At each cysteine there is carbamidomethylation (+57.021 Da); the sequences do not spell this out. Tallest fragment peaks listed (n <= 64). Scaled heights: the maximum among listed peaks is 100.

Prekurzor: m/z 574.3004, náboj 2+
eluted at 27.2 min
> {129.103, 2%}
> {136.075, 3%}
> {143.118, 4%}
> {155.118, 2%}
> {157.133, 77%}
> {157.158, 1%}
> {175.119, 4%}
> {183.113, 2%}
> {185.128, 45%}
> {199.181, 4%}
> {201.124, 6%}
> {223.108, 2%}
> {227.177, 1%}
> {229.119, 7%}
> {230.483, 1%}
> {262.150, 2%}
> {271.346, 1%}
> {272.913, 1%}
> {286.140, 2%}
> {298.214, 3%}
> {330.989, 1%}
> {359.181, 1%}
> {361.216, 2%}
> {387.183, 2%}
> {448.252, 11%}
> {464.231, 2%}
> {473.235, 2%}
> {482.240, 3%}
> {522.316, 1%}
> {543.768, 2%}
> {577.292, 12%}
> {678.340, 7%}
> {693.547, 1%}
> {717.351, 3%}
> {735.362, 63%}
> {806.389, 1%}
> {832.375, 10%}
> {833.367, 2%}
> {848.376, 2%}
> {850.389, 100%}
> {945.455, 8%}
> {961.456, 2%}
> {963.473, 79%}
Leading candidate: AIIDGTESVSR (secure)
Molecular formula: C47H82N14O19; Theoretical neutral mass: 1146.5881 Da; Mass error: -1.6 ppm; Matched intensity: 92%; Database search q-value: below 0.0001; Order not shown by the fragments: A1-I2
Peak annotations: 850.389: y8, 963.473: y9, 157.133: a2, 735.362: y7, 185.128: b2, 577.292: y5, 448.252: y4, 832.375: y8-H2O, 945.455: y9-H2O, 229.119: int(ID), 678.340: y6, 201.124: int(ID-CO), 175.119: y1, 482.240: y9²⁺, 717.351: y7-H2O, 298.214: b3, 262.150: y2, 361.216: y3, 473.235: y9-H2O²⁺, 286.140: int(IDG), 833.367: y8-NH3, 359.181: y7-H2O²⁺

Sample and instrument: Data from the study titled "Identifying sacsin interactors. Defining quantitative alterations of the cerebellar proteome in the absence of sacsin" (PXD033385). Species listed for the study: Homo sapiens and Mus musculus. Sample details: strain: C57BL/6; material: cerebellum; genotype: wild type; extract: whole tissue lysate (8 M urea); method: Orbitrap Exploris 480. Protein digestion was performed with trypsin. The fragmentation method was HCD.